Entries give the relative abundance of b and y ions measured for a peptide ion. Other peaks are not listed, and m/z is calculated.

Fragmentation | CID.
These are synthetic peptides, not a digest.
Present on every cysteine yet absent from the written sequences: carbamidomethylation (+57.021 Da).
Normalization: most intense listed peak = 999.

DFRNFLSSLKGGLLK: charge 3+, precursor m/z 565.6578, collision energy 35
340.661 ... 167 "b5++"
408.271 ... 167 "y8++"
419.204 ... 83 "b3"
451.787 ... 250 "y9++"
487.324 ... 999 "y5"
533.247 ... 83 "b4"
615.419 ... 666 "y6"
661.846 ... 167 "b12++"
680.315 ... 500 "b5"
718.388 ... 167 "b13++"
728.503 ... 250 "y7"
774.930 ... 416 "b14++"
793.399 ... 666 "b6"
815.535 ... 250 "y8"
880.431 ... 333 "b7"
902.567 ... 583 "y9"
967.463 ... 250 "b8"
1080.547 ... 750 "b9"

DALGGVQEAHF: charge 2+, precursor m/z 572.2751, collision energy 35
187.071 ... 80 "b2"
300.155 ... 170 "b3"
303.145 ... 70 "y2"
357.177 ... 120 "b4"
374.182 ... 70 "y3"
414.198 ... 70 "b5"
422.701 ... 20 "y8++"
479.243 ... 899 "y9++"
489.736 ... 60 "b10++"
503.225 ... 150 "y4"
513.267 ... 250 "b6"
514.762 ... 50 "y10++"
631.283 ... 430 "y5"
641.325 ... 80 "b7"
730.352 ... 140 "y6"
770.368 ... 70 "b8"
787.373 ... 330 "y7"
841.405 ... 70 "b9"
844.395 ... 999 "y8"
957.479 ... 60 "y9"
978.464 ... 10 "b10"

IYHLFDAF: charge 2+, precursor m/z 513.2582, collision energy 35
166.086 ... 350 "y1"
237.123 ... 90 "y2"
277.155 ... 10 "b2"
352.150 ... 40 "y3"
414.214 ... 70 "b3"
430.719 ... 140 "b7++"
499.219 ... 50 "y4"
527.298 ... 60 "b4"
612.303 ... 30 "y5"
674.366 ... 120 "b5"
749.362 ... 30 "y6"
789.393 ... 170 "b6"
860.430 ... 999 "b7"
912.425 ... 10 "y7"

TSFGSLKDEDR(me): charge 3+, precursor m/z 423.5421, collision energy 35
189.135 ... 110 "y1"
304.162 ... 10 "y2"
361.198 ... 50 "b7++"
395.209 ... 10 "y6++"
438.725 ... 10 "y7++"
467.235 ... 160 "y8++"
540.746 ... 999 "b10++"
548.231 ... 20 "y4"
584.286 ... 130 "y10++"

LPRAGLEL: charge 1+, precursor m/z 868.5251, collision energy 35
367.245 ... 50 "b3"
438.282 ... 20 "b4"
495.304 ... 20 "b5"
608.388 ... 90 "b6"
658.388 ... 390 "y6"
737.430 ... 579 "b7"
755.441 ... 999 "y7"

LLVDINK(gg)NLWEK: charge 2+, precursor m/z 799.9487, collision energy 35
227.175 ... 50 "b2"
276.155 ... 90 "y2"
326.244 ... 80 "b3"
441.271 ... 160 "b4"
455.771 ... 90 "b7++"
462.235 ... 340 "y3"
466.253 ... 50 "y6++"
512.793 ... 20 "b8++"
523.275 ... 70 "y7++"
554.355 ... 110 "b5"
569.335 ... 60 "b9++"
575.319 ... 180 "y4"
579.817 ... 230 "y8++"
637.330 ... 330 "y9++"
662.375 ... 10 "b10++"
668.398 ... 100 "b6"
686.865 ... 999 "y10++"
689.362 ... 430 "y5"
726.896 ... 50 "b11++"
743.407 ... 440 "y11++"
910.536 ... 230 "b7"
931.500 ... 300 "y6"
1024.579 ... 90 "b8"
1045.542 ... 629 "y7"
1137.663 ... 210 "b9"
1158.627 ... 270 "y8"
1273.654 ... 599 "y9"
1323.742 ... 140 "b10"
1372.722 ... 140 "y10"
1452.785 ... 150 "b11"

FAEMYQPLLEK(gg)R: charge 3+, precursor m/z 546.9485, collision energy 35
175.119 ... 30 "y1"
209.132 ... 20 "y2++"
219.113 ... 240 "b2"
330.195 ... 70 "y4++"
348.155 ... 120 "b3"
386.737 ... 10 "y5++"
417.257 ... 180 "y2"
435.264 ... 549 "y6++"
479.196 ... 100 "b4"
499.293 ... 100 "y7++"
580.825 ... 320 "y8++"
642.259 ... 130 "b5"
646.345 ... 280 "y9++"
659.383 ... 430 "y4"
710.866 ... 999 "y10++"
732.863 ... 20 "b11++"
746.385 ... 250 "y11++"
770.318 ... 240 "b6"
772.468 ... 50 "y5"
867.371 ... 80 "b7"
869.520 ... 350 "y6"
980.455 ... 50 "b8"
997.579 ... 20 "y7"

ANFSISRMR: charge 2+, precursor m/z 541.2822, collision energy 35
175.119 ... 71 "y1"
186.087 ... 71 "b2"
275.150 ... 14 "y4++"
306.159 ... 57 "y2"
331.692 ... 29 "y5++"
333.156 ... 43 "b3"
375.208 ... 71 "y6++"
420.188 ... 29 "b4"
448.742 ... 214 "y7++"
454.226 ... 29 "b8++"
462.261 ... 29 "y3"
505.764 ... 143 "y8++"
533.272 ... 999 "b5"
549.293 ... 43 "y4"
662.377 ... 43 "y5"
749.409 ... 71 "y6"
776.405 ... 86 "b7"
896.477 ... 29 "y7"
907.445 ... 143 "b8"

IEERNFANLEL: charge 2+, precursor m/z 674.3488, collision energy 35
243.134 ... 150 "b2"
261.145 ... 40 "y2"
372.177 ... 10 "b3"
374.229 ... 40 "y3"
430.717 ... 20 "b7++"
488.271 ... 120 "y4"
528.278 ... 20 "b4"
544.280 ... 230 "b9++"
553.285 ... 30 "y9++"
559.309 ... 40 "y5"
608.801 ... 999 "b10++"
617.807 ... 10 "y10++"
642.321 ... 50 "b5"
706.377 ... 10 "y6"
789.389 ... 70 "b6"
860.426 ... 140 "b7"
974.469 ... 170 "b8"
976.521 ... 10 "y8"
1087.553 ... 270 "b9"
1105.564 ... 30 "y9"
1216.596 ... 20 "b10"

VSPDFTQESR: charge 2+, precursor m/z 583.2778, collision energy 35
187.108 ... 10 "b2"
262.151 ... 20 "y2"
490.228 ... 999 "y8++"
519.252 ... 20 "y4"
533.744 ... 80 "y9++"
546.256 ... 20 "b5"
620.300 ... 40 "y5"
767.368 ... 30 "y6"
882.395 ... 10 "y7"
979.448 ... 100 "y8"